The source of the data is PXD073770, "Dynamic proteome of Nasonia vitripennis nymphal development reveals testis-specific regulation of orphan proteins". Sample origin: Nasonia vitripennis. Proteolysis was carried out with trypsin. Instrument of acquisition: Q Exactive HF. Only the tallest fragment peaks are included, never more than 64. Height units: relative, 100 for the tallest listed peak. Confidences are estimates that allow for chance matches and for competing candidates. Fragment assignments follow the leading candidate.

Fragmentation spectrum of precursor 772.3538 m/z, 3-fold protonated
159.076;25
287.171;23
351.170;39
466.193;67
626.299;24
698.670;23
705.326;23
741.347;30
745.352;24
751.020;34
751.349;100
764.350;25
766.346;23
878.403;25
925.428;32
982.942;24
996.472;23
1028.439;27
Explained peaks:
351.170  y3 +GM(ox)K
466.193  y4 +N(deam)
878.403  y8
159.076  b2 +SA
925.428  b18(2+)
982.942  b19(2+) +N(deam)
287.171  y3-64
751.020  precursor-64(3+)
766.346  precursor-18(3+)
Best hit: SATGENDRVQGQGHGNQIN(deam)GM(ox)K (60%)
Neutral mass: 2314.040 Da